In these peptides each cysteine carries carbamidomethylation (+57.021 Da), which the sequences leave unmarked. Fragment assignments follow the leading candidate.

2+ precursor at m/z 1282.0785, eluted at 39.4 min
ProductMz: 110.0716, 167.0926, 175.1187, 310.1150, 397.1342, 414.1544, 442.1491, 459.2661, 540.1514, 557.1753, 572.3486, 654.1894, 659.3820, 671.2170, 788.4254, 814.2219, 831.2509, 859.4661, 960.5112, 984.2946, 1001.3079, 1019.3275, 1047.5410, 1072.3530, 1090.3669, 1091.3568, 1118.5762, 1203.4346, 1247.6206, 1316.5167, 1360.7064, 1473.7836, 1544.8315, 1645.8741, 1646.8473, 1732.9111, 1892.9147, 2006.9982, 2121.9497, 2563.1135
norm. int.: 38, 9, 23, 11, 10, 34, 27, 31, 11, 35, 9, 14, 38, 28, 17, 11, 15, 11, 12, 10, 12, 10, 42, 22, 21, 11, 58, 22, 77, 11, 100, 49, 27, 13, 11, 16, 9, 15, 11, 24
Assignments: 175.1187 y(1) +R; 459.2661 y(4) +GNI; 572.3486 y(5) +I; 659.3820 y(6) +S; 788.4254 y(7) +E; 859.4661 y(8) +A; 960.5112 y(9) +T; 1047.5410 y(10) +S; 1118.5762 y(11) +A; 1247.6206 y(12) +E; 1360.7064 y(13) +I; 1473.7836 y(14) +I; 1544.8315 y(15) +A; 1645.8741 y(16) +T; 1732.9111 y(17) +S; 1892.9147 y(18) +C; 2006.9982 y(19) +N; 442.1491 b(4); 557.1753 b(5) +D; 671.2170 b(6) +N; 831.2509 b(7) +C; 1019.3275 b(9) +ST; 1090.3669 b(10) +A; 654.1894 b(6)-NH3; 814.2219 b(7)-NH3; 1001.3079 b(9)-H2O; 1072.3530 b(10)-H2O; 414.1544 a(4); 310.1150 internal-GHD; 110.0716 imm. H
Best match: CSGHDNCSTAIIEASTAESIGNIR
Est. probability: 99%
Could also be: n/a
Mods: only the fixed ones
Share of listed intensity explained: 87%
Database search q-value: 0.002
Observed mass: 2562.142 Da
Peptide ends: one end was not made by the enzyme

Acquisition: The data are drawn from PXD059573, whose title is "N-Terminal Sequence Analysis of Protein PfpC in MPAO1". Sample organism: Pseudomonas aeruginosa PAO1. Gel band destained, reduced with DTT, alkylated with iodoacetamide, digested in-gel with trypsin, chymotrypsin or Glu-C, peptides extracted with acetonitrile and formic acid; LC-MS/MS on Q Exactive HF. Recorded for this sample: strain: MPAO1; extract: in-gel protease digest. Proteins were cut into peptides with chymotrypsin. The mass spectrometer used for acquisition was Q Exactive HF.